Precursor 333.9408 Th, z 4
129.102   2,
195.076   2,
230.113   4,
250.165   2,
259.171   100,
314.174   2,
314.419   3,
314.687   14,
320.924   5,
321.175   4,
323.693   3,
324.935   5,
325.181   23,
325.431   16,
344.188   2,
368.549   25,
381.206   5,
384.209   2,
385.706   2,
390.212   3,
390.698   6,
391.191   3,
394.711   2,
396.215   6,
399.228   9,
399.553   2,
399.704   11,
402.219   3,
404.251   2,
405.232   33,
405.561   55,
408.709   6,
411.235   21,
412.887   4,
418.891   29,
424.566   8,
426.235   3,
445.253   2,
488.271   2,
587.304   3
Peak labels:
mz,ion
404.251,y3 +KEK
259.171,y4²⁺ +L
323.693,y5²⁺ +E
381.206,y6²⁺ +D
445.253,y7²⁺ +K
368.549,y9³⁺ +TL
411.235,y10³⁺ +Q
230.113,b2 +TQ
344.188,b6²⁺
408.709,b7²⁺ +E
396.215,b10³⁺ +LKE
129.102,y1-H2O
250.165,y4-H2O²⁺
314.687,y5-H2O²⁺
426.235,b4-H2O
399.704,b7-H2O²⁺
Match: TQTLKDELKEK 99%
Mods: none | Chemical formula: C57H101N15O21 | Precursor mass error: +3.3 ppm | Explained intensity: 48% | Bond coverage: 8 of 10 | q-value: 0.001 | Protein: Prostaglandin-H2 D-isomerase (Ptgds, O09114) | Residues: 152-162 | Precursor neutral mass: 1331.734 Da | Order not fixed by the main ion series: T3-L4, K9-E10

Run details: Derived from Mus musculus. Experimental condition: genotype: humanized sickle cell disease (Townes); material: urinary exosomes. The peptides come from proteins digested with trypsin. The measurements used LTQ Orbitrap as the mass spectrometer and CID for fragmentation.